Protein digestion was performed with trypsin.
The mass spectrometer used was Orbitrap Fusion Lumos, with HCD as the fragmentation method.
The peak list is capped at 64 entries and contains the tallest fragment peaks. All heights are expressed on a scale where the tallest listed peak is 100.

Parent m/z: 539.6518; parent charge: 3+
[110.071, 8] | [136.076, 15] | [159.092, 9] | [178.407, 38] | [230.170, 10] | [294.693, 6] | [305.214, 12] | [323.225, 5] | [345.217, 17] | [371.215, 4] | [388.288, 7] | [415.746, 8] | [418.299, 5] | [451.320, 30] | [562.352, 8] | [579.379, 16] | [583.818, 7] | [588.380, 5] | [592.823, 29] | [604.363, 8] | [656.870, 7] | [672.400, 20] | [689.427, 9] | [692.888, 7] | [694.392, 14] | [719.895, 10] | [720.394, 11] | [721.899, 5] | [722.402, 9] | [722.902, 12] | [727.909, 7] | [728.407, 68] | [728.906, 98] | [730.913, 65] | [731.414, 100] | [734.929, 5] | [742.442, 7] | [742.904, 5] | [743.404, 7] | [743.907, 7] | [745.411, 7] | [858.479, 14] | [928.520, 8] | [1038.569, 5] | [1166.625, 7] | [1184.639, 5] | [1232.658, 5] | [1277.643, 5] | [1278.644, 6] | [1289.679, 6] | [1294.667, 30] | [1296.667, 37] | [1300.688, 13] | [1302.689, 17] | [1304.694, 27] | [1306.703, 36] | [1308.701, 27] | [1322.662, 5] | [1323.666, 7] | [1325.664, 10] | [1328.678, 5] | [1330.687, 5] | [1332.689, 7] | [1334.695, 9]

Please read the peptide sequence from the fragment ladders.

The precursor has m/z 539.6518 and charge 3+, which gives a neutral mass of 1615.934 Da.

y ions, from the C-terminus, starting at water plus a proton (19.018):
y1 451.320: +432.302 = K(+304.21)
y2 579.379: +128.059 = Q
y3 742.442: +163.063 = Y
y4 928.520: +186.078 = W
Final y -> MH+: 688.42 = unidentified residues

b-ion series, N-terminus onward, starting at 1.007 (a proton):
b1 418.299: +417.292 = L/I with the terminal +304.21
b3 689.427: +271.128 = a gap, perhaps D + R
b5 1038.569: +349.142 = a gap, perhaps W + Y
b6 1166.625: +128.056 = Q
From: last b ion; to: whole peptide (MH+ - H2O); difference: 432.31 = K(+304.21)

Putting the steps together: (tmtpro)-L[271.128 Da]WYQK(tmtpro). This is not a full sequence. Each L may be isoleucine.

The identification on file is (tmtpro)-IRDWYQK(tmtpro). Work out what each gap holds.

RD accounts for the 271.128 gap (calc. 271.128).
Total: 1615.933 Da calculated, 1615.934 Da from the precursor.

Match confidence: confident
Peak assignments:
* 451.320 = y1
* 579.379 = y2
* 742.442 = y3
* 928.520 = y4
* 418.299 = b1
* 689.427 = b3
* 345.217 = b3^2
* 1038.569 = b5
* 1166.625 = b6
* 583.818 = b6^2
* 562.352 = y2-17
* 672.400 = b3-17
* 858.479 = b4-17
* 136.076 = Y immonium
* 159.092 = W immonium
* 305.214 = whole tag